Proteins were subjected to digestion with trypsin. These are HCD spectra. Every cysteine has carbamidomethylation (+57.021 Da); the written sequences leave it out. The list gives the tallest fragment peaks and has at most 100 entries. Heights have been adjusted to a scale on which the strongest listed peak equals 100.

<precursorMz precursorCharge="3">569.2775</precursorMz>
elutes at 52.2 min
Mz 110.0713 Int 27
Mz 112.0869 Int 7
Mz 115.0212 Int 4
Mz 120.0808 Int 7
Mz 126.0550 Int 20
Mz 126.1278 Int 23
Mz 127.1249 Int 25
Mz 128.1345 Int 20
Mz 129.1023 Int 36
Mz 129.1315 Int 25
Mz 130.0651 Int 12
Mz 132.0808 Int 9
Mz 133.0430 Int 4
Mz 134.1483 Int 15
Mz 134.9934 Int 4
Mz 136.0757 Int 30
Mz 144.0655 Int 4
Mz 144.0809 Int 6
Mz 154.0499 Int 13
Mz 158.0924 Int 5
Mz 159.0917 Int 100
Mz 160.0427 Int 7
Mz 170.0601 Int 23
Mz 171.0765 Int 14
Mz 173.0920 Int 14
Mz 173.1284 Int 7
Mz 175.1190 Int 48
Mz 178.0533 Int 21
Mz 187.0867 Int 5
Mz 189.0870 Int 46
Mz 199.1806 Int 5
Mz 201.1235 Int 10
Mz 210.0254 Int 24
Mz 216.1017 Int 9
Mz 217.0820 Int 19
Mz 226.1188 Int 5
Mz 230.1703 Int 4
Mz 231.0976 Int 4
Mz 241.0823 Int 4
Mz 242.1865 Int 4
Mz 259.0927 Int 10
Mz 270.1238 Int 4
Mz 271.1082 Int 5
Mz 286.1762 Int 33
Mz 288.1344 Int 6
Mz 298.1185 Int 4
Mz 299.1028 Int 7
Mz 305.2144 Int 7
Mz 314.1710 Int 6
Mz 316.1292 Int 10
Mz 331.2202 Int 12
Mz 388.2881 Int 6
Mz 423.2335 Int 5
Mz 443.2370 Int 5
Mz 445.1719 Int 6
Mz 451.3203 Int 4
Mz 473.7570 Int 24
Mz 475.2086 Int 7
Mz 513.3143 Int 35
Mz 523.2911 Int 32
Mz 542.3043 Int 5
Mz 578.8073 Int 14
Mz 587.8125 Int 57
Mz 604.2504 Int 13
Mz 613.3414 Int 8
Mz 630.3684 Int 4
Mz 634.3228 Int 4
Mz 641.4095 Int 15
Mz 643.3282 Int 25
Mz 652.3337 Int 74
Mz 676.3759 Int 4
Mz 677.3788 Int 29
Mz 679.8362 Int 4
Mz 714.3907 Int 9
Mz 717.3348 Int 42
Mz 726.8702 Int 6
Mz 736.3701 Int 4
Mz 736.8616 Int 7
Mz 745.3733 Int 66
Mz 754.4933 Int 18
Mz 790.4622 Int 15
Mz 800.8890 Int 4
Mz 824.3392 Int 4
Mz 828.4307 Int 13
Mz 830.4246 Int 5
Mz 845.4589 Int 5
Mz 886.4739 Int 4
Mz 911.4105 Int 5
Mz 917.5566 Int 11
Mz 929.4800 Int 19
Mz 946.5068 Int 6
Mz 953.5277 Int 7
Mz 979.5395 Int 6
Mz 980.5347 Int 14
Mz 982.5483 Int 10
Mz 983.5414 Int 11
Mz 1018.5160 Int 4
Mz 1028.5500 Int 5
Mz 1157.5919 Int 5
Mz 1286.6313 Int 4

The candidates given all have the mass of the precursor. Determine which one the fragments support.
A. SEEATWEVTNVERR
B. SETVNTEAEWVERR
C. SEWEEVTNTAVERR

Answer: C

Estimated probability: 0.99
Annotation: 175.12 (y1), 331.22 (y2), 630.37 (y5), 845.46 (y7), 423.23 (y7²⁺), 946.51 (y8), 473.76 (y8²⁺), 523.29 (y9²⁺), 587.81 (y10²⁺), 652.33 (y11²⁺), 745.37 (y12²⁺), 217.08 (b2), 158.09 (y1-NH3), 443.24 (y3-NH3), 542.30 (y4-NH3), 613.34 (y5-NH3), 714.39 (y6-NH3), 828.43 (y7-NH3), 929.48 (y8-NH3), 1028.55 (y9-NH3), 1157.59 (y10-NH3), 578.81 (y10-H2O²⁺), 1286.63 (y11-NH3), 643.33 (y11-H2O²⁺), 736.37 (y12-H2O²⁺), 736.86 (y12-NH3²⁺), 800.89 (y13-H2O²⁺), 189.09 (a2), 173.09 (int(TA)), 173.13 (int(VT-CO)), 201.12 (int(VT)), 231.10 (int(EE-CO)), 241.08 (int(EE-H2O)), 259.09 (int(EE)), 288.13 (int(EW-CO)), 298.12 (int(EW-H2O)), 316.13 (int(EW)), 445.17 (int(EWE)), 112.09 (immonium R-NH3), 159.09 (immonium W)